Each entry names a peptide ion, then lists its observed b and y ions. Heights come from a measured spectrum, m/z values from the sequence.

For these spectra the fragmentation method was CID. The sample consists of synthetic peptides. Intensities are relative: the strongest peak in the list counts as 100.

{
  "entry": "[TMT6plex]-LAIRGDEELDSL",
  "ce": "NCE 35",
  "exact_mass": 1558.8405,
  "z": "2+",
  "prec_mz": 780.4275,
  "mzs": [343.254, 414.291, 428.266, 492.787, 527.375, 557.309, 613.851, 671.364, 683.477, 705.330, 714.880, 855.525, 1113.610, 1217.601, 1226.694, 1341.721],
  "intensities": [2, 2, 8, 5, 2, 6, 6, 100, 2, 3, 16, 4, 2, 2, 1, 1],
  "assignment": ["b1", "b2", "b6(2+)", "b7(2+)", "b3", "b8(2+)", "b9(2+)", "b10(2+)", "b4", "y6", "b11(2+)", "b6", "b8", "y11", "b9", "b10"]
}

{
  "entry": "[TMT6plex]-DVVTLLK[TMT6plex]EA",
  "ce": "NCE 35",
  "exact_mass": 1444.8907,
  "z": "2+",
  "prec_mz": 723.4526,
  "mzs": [345.197, 444.266, 543.334, 576.355, 614.407, 644.382, 678.929, 689.440, 757.466, 802.524, 870.550, 903.571, 1002.640, 1101.708],
  "intensities": [45, 37, 37, 31, 85, 23, 100, 36, 23, 20, 20, 53, 36, 21],
  "assignment": ["b1", "b2", "b3", "y3", "b7(2+)", "b4", "b8(2+)", "y4", "b5", "y5", "b6", "y6", "y7", "y8"]
}

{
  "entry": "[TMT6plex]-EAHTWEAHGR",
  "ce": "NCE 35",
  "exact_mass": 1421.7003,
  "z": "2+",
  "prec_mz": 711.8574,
  "mzs": [232.140, 359.213, 369.199, 378.183, 430.250, 440.236, 492.243, 497.236, 527.761, 532.755, 567.309, 569.279, 596.291, 624.802, 668.357, 755.358, 854.436, 856.406, 983.478, 993.465, 1054.516, 1064.502, 1191.574, 1248.596],
  "intensities": [4, 75, 18, 3, 57, 100, 9, 1, 12, 9, 54, 25, 24, 57, 31, 55, 10, 68, 93, 70, 33, 67, 10, 22],
  "assignment": ["y2", "b1", "y3", "y6(2+)", "b2", "y4", "b6(2+)", "y8(2+)", "b7(2+)", "y9(2+)", "b3", "y5", "b8(2+)", "b9(2+)", "b4", "y6", "b5", "y7", "b6", "y8", "b7", "y9", "b8", "b9"]
}

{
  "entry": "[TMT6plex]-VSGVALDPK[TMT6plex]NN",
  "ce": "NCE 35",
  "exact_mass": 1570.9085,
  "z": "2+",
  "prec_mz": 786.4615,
  "mzs": [329.239, 416.271, 473.292, 550.319, 572.361, 578.830, 604.362, 622.346, 643.398, 663.413, 701.414, 720.435, 756.482, 816.441, 871.509, 929.525, 1000.562, 1099.631, 1156.652, 1243.684],
  "intensities": [6, 3, 5, 1, 8, 2, 3, 2, 12, 3, 94, 24, 18, 4, 100, 3, 6, 2, 3, 7],
  "assignment": ["b1", "b2", "b3", "y8(2+)", "b4", "y9(2+)", "y3", "y10(2+)", "b5", "b9(2+)", "y4", "b10(2+)", "b6", "y5", "b7", "y6", "y7", "y8", "y9", "y10"]
}

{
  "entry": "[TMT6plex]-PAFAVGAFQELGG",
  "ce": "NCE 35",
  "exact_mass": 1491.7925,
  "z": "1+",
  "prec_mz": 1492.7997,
  "mzs": [545.328, 616.366, 715.434, 772.456, 843.493, 877.441, 990.561, 1118.620, 1247.662, 1360.746, 1417.768],
  "intensities": [26, 44, 59, 36, 55, 1, 42, 46, 100, 82, 30],
  "assignment": ["b3", "b4", "b5", "b6", "b7", "y9", "b8", "b9", "b10", "b11", "b12"]
}

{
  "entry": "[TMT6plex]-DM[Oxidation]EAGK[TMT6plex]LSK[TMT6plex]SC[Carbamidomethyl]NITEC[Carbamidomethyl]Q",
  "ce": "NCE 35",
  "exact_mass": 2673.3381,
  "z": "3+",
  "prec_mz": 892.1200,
  "mzs": [307.107, 345.197, 537.197, 553.799, 610.341, 621.275, 650.281, 684.826, 692.312, 749.334, 764.324, 784.884, 832.486, 876.002, 924.355, 956.018, 963.513, 992.024, 1011.387, 1013.039, 1027.542, 1069.581, 1092.064, 1106.592, 1120.105, 1165.581, 1184.626, 1219.676, 1264.642, 1368.645, 1455.677, 1568.761],
  "intensities": [18, 39, 11, 18, 18, 25, 4, 4, 100, 4, 7, 18, 43, 4, 14, 7, 11, 32, 7, 36, 64, 46, 18, 11, 29, 46, 71, 54, 4, 7, 11, 4],
  "assignment": ["y2", "b1", "y4", "b6(2+)", "b7(2+)", "b3", "y5", "y9(2+)", "b4", "b5", "y6", "y11(2+)", "b9(2+)", "b10(2+)", "y7", "b11(2+)", "y12(2+)", "y13(2+)", "y8", "b12(2+)", "y14(2+)", "b13(2+)", "y15(2+)", "b6", "b14(2+)", "y16(2+)", "b15(2+)", "b7", "b16(2+)", "y9", "y10", "y11"]
}

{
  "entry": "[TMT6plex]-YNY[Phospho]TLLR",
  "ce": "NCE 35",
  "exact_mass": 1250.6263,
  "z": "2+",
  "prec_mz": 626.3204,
  "mzs": [175.119, 288.203, 393.234, 401.287, 430.207, 502.335, 507.276, 745.364, 750.306, 851.354, 859.407, 964.438, 1077.522],
  "intensities": [2, 21, 17, 7, 2, 7, 13, 12, 11, 26, 28, 80, 100],
  "assignment": ["y1", "y2", "b1", "y3", "y6(2+)", "y4", "b2", "y5", "b3", "b4", "y6", "b5", "b6"]
}

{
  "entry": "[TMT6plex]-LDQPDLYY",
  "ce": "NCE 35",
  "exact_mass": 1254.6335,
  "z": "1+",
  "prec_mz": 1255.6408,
  "mzs": [458.229, 586.340, 670.308, 683.393, 798.419, 911.504, 1074.567],
  "intensities": [45, 38, 2, 2, 100, 51, 87],
  "assignment": ["y3", "b3", "y5", "b4", "b5", "b6", "b7"]
}

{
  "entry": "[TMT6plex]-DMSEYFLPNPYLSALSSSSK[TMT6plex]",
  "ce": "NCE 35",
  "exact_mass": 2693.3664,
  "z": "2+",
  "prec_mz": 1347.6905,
  "mzs": [463.308, 476.238, 550.340, 563.270, 637.372, 692.312, 724.404, 837.488, 855.376, 908.525, 995.557, 1002.444, 1108.641, 1110.075, 1115.528, 1212.581, 1271.704, 1326.624, 1368.757, 1423.677, 1482.800, 1579.853, 1586.740, 1692.937, 1699.824, 1786.856, 1840.005, 1857.893, 1970.977],
  "intensities": [2, 3, 4, 3, 5, 17, 11, 8, 26, 7, 19, 73, 10, 3, 92, 3, 2, 12, 30, 1, 4, 100, 4, 17, 5, 1, 10, 1, 4],
  "assignment": ["y2", "b2", "y3", "b3", "y4", "b4", "y5", "y6", "b5", "y7", "y8", "b6", "y9", "y18(2+)", "b7", "b8", "y10", "b9", "y11", "b10", "y12", "y13", "b11", "y14", "b12", "b13", "y15", "b14", "b15"]
}

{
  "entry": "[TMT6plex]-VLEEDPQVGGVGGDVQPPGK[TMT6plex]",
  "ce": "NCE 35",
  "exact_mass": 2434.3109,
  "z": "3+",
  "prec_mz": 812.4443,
  "mzs": [265.679, 314.205, 329.239, 376.276, 378.234, 427.768, 433.297, 442.323, 513.793, 530.350, 542.303, 571.365, 591.838, 620.348, 627.403, 648.859, 698.393, 700.408, 755.461, 762.423, 815.435, 854.530, 868.462, 912.488, 932.984, 969.557, 997.505, 1026.578, 1040.546, 1054.047, 1083.600, 1139.615, 1196.636, 1253.657, 1352.726, 1409.747, 1466.769, 1680.864, 1808.923],
  "intensities": [3, 20, 5, 9, 2, 1, 4, 2, 2, 8, 5, 3, 1, 3, 100, 6, 5, 4, 19, 3, 4, 3, 2, 1, 1, 1, 1, 2, 9, 2, 5, 40, 5, 3, 12, 2, 3, 1, 8],
  "assignment": ["y3(2+)", "y4(2+)", "b1", "y1", "y5(2+)", "y6(2+)", "y2", "b2", "y8(2+)", "y3", "y9(2+)", "b3", "y10(2+)", "y11(2+)", "y4", "y12(2+)", "y13(2+)", "b4", "y5", "y14(2+)", "b5", "y6", "y16(2+)", "b6", "y17(2+)", "y7", "y18(2+)", "y8", "b7", "y19(2+)", "y9", "b8", "b9", "b10", "b11", "b12", "b13", "b15", "b16"]
}

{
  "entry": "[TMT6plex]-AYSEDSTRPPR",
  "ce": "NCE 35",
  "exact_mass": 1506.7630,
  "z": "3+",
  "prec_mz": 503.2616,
  "mzs": [357.206, 369.224, 414.720, 680.345, 795.372],
  "intensities": [100, 25, 38, 12, 38],
  "assignment": ["y6(2+)", "y3", "y7(2+)", "b4", "b5"]
}